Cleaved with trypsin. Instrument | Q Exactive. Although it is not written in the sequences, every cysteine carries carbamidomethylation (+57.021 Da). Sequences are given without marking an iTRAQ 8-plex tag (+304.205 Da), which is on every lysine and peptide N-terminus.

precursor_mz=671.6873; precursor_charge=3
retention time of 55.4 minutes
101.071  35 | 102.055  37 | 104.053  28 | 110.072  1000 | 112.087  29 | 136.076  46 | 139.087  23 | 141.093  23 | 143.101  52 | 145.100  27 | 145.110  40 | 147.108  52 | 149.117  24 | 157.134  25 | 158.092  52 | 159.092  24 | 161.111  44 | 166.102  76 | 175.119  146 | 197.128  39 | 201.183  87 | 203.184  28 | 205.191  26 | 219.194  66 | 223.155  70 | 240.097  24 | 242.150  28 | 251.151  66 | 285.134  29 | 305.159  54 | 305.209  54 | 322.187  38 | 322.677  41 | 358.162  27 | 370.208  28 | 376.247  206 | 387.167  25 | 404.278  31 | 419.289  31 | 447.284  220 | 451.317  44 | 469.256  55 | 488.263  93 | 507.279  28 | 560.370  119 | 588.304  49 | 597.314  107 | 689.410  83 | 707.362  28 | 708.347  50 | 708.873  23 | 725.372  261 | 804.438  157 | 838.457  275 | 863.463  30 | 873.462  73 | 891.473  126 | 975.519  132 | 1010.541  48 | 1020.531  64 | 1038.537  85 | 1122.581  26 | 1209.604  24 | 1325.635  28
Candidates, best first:
1) AQ[Deamidated]LADSFHLQQFFR (95%)
Modifications: deamidation on Q2 | Explained intensity: 70% | Bond coverage: 11 of 13 | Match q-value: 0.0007 | Measured neutral mass: 2012.040 Da | Residues the ladder does not order: Q2-A4
What each peak is:
175.119  y1
322.187  y2
469.256  y3
597.314  y4
725.372  y5
838.457  y6
975.519  y7
488.263  y7 2+
1122.581  y8
1209.604  y9
376.247  b1
689.410  b4
804.438  b5
891.473  b6
1038.537  b7
588.304  b8 2+
708.873  b10 2+
158.092  y1-NH3
305.159  y2-NH3
708.347  y5-NH3
873.462  b6-H2O
1020.531  b7-H2O
1010.541  a7
223.155  internal HL-CO
242.150  internal LQ
251.151  internal HL
285.134  internal FH
370.208  internal LQQ
101.071  imm. Q
110.072  imm. H
112.087  imm. R-NH3